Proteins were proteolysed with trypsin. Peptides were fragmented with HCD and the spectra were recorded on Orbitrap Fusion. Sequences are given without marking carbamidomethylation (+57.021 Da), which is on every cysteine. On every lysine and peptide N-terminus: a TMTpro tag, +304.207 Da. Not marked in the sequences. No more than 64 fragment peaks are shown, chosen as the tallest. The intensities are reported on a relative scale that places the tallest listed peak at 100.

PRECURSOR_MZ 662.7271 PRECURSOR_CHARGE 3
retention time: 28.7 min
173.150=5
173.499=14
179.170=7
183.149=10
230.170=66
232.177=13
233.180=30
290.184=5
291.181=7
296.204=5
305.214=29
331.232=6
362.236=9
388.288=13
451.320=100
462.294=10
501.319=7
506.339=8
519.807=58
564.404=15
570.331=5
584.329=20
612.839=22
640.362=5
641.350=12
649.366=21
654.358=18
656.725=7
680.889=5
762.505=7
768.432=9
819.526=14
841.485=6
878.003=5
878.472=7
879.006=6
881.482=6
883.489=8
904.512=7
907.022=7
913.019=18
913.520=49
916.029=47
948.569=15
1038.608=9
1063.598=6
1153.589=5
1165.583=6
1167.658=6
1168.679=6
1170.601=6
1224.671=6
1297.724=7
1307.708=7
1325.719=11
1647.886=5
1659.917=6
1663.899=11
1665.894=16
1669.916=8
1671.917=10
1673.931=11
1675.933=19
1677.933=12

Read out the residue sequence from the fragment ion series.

Neutral mass 1985.159 Da (precursor m/z 662.7271, 3+).

y series from the C-terminal end, starting value H2O + H+ (19.018):
y1 451.320: +432.302 = K(+304.21)
y2 564.404: +113.084 = L/I
y4 762.505: +198.101 = a gap that may be P + T (this step gives no order)
y5 819.526: +57.021 = G
y6 948.569: +129.043 = E
y7 1063.598: +115.029 = D
End of the y ladder to MH+: 922.57 = a gap that may be K(+304.21) + W, after taking off the terminal +304.21 (this step gives no order)

b ions in order from the N-terminus, measured from a proton (1.007):
b1 362.236: +361.229 = G with the terminal +304.21
b(n) 1038.608: +676.372 = a gap that this step does not resolve
b(n) 1167.658: +129.050 = E
b(n) 1224.671: +57.013 = G
b(n) 1325.719: +101.048 = T
Beyond the last b ion, up to the whole peptide (MH+, less water): 642.44 = a gap that this step does not resolve

The complement of y 1063.598 lies 561.34 from b 362.236: a gap that may be E + K(+304.21) (this step gives no order)
The complement of y 564.404 lies 97.05 from b 1325.719: P

That gives G<561.34>DEGTPLK; these steps do not settle the rest. L stands for leucine or isoleucine, which have the same mass.

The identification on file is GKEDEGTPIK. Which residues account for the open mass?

The gap of 561.34 is K[TMTpro]E, calculated 561.345.
Its calculated mass is 1985.161 Da, and the precursor gives 1985.159.

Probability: 99%
Peak annotations: {"intact tag": 305.214, "y3++": 331.232, "b1+": 362.236, "y1+": 451.320, "b3++": 462.294, "b4++": 519.807, "y2+": 564.404, "b5++": 584.329, "b6++": 612.839, "b7-H2O++": 654.358, "precursor-H2O+++": 656.725, "y4+": 762.505, "b9++": 768.432, "y5+": 819.526, "y6+": 948.569, "b4+": 1038.608, "y7+": 1063.598, "b5+": 1167.658, "b6+": 1224.671, "a7+": 1297.724, "b7-H2O+": 1307.708, "b7+": 1325.719}